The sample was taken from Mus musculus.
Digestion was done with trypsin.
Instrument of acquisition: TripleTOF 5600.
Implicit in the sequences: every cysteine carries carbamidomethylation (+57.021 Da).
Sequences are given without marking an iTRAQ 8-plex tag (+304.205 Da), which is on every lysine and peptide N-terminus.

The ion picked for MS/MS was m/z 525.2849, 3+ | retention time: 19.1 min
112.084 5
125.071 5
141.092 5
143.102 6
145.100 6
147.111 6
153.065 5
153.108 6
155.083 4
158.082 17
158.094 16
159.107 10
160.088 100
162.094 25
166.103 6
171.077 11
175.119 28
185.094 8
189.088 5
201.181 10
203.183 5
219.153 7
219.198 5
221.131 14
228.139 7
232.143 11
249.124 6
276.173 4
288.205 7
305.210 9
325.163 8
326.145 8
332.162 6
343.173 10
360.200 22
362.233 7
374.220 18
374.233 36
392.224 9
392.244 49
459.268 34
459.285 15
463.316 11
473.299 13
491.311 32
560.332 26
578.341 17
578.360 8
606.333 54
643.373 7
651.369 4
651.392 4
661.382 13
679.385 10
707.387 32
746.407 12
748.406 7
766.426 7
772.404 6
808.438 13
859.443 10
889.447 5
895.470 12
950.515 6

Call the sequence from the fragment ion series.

Precursor at m/z 525.2849 and 3+, hence neutral mass 1572.833 Da.

y-ion series, C-terminus onward, starting at 19.018 (water plus a proton):
y1 175.119: +156.101 = R
y2 232.143: +57.024 = G
y3 360.200: +128.057 = Q
y4 459.268: +99.068 = V
y5 606.333: +147.065 = F
y6 707.387: +101.054 = T
y7 808.438: +101.051 = T
y8 895.470: +87.032 = S
The whole peptide (MH+) lies 678.37 above the last y ion, matching unidentified residues

b ladder, starting at 1.007 for a proton, read from the N-terminus:
b1 392.244: +391.237 = S with the terminal +304.21
b2 491.311: +99.067 = V
b3 578.341: +87.030 = S
b4 679.385: +101.044 = T
b5 766.426: +87.041 = S

The assignment is SVSTSTTFVQGR, and calculation gives its mass as 1572.841 Da.

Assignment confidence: 99%
Marked peaks: 175.119 y1+; 232.143 y2+; 360.200 y3+; 459.268 y4+; 606.333 y5+; 707.387 y6+; 808.438 y7+; 895.470 y8+; 392.244 b1+; 491.311 b2+; 578.341 b3+; 679.385 b4+; 766.426 b5+; 158.094 y1-NH3+; 343.173 y3-NH3+; 473.299 b2-H2O+; 560.332 b3-H2O+; 661.382 b4-H2O+; 748.406 b5-H2O+; 950.515 b7-H2O+; 463.316 a2+; 171.077 internal-ST-H2O; 189.088 internal-ST; 221.131 internal-TF-CO; 249.124 internal-TF